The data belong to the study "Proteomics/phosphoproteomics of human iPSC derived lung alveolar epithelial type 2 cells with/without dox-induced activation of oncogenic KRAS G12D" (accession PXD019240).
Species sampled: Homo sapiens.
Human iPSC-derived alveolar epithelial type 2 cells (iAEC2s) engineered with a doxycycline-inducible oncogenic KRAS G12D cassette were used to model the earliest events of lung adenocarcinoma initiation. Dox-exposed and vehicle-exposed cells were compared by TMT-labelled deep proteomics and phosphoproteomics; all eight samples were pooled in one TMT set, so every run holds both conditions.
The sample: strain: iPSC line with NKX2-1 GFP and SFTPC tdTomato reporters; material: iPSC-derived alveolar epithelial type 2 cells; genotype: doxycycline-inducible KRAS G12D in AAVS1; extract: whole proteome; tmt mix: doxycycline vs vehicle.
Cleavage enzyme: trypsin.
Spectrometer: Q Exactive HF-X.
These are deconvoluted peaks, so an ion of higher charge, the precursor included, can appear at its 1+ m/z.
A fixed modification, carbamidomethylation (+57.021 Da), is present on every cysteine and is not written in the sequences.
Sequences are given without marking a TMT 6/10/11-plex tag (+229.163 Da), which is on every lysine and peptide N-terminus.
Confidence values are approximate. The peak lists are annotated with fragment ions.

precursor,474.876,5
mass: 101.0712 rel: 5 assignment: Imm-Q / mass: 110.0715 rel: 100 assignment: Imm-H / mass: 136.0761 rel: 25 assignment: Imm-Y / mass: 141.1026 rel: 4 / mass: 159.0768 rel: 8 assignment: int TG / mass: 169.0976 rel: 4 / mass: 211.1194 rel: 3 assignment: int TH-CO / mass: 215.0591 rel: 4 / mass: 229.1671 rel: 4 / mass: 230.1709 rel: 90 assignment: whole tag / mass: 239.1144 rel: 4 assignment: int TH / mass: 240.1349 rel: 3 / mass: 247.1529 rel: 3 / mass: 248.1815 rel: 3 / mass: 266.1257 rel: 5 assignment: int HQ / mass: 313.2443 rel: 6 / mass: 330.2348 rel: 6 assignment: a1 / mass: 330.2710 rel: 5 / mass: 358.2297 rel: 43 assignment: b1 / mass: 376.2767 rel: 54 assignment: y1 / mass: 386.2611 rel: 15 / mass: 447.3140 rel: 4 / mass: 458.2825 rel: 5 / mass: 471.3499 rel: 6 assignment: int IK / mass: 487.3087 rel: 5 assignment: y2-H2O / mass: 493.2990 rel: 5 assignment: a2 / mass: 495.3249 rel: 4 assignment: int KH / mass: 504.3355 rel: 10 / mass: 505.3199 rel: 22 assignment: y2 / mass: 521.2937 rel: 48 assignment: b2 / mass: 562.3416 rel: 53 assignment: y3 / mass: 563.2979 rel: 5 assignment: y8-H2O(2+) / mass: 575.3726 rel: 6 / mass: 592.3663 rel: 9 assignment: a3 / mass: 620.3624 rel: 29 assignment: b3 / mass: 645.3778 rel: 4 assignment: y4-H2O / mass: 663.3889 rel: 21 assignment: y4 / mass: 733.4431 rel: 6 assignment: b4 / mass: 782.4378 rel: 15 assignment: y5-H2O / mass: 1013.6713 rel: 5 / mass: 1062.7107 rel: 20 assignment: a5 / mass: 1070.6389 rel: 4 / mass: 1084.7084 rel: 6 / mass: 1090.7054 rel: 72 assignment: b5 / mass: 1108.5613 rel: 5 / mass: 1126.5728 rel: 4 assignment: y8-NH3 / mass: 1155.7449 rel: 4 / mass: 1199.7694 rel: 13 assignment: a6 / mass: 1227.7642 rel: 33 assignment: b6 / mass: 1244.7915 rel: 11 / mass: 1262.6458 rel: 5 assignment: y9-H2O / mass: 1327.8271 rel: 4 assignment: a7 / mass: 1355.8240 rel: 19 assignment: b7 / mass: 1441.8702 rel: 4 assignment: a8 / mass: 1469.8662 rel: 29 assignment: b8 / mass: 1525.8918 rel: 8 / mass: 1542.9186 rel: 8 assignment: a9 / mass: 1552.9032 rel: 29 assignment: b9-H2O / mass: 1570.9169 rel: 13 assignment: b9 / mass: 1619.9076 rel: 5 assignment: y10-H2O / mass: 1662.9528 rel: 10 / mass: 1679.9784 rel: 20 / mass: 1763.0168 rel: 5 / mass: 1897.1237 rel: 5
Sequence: QYVIKHQNTHTGEK
Est. probability: 99%
Could also be: -
Formula: C97[13C]12H175N26[15N]3O29
Matched intensity: 84%
Cleavages seen: 13 of 13
Protein: Zinc finger protein OZF (ZNF146, Q15072)